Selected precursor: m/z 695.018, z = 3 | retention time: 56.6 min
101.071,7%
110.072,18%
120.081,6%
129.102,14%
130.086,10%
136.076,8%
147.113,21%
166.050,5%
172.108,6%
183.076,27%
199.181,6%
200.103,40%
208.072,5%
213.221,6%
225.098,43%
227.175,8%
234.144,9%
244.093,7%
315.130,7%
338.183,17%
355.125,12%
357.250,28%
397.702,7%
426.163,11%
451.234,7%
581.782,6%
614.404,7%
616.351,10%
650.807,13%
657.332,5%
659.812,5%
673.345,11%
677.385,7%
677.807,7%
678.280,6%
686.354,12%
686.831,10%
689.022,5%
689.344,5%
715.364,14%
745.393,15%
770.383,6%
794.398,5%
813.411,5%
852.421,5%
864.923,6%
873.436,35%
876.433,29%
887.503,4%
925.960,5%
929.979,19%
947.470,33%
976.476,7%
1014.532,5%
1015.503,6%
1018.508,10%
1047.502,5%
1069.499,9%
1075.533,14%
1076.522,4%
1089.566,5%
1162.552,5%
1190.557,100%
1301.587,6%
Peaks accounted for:
y1 +K 147.113
y2 +S 234.144
y7 770.383
y10 +PSD 1069.499
y15(2+) 873.436
y16(2+) +L 929.979
b2 +SH 225.098
b3 +L 338.183
b7(2+) 451.234
b8 +L 1014.532
b11(2+) +PSD 657.332
y1-H2O 129.102
y1-NH3 130.086
y15-NH3(2+) 864.923
precursor-H2O(3+) 689.022
precursor-NH3(3+) 689.344
immonium H 110.072
immonium F 120.081
immonium Y 136.076
ID: SHLPYRFLPSDLHNGDSK
Confidence in the match: 0.90
Close rivals: none
Modifications: none; Share of listed intensity explained: 31%; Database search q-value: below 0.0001; Protein's organism: Mus musculus; Measured neutral mass: 2082.032 Da

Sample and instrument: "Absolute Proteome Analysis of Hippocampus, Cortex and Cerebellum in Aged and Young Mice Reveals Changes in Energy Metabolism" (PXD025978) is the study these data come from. Sample species: Mus musculus. Sample details: strain: C57BL/10J; extract: SDS lysate, MED FASP LysC and trypsin digest. Protease used: trypsin. Spectra from Q Exactive HF, fragmentation method HCD.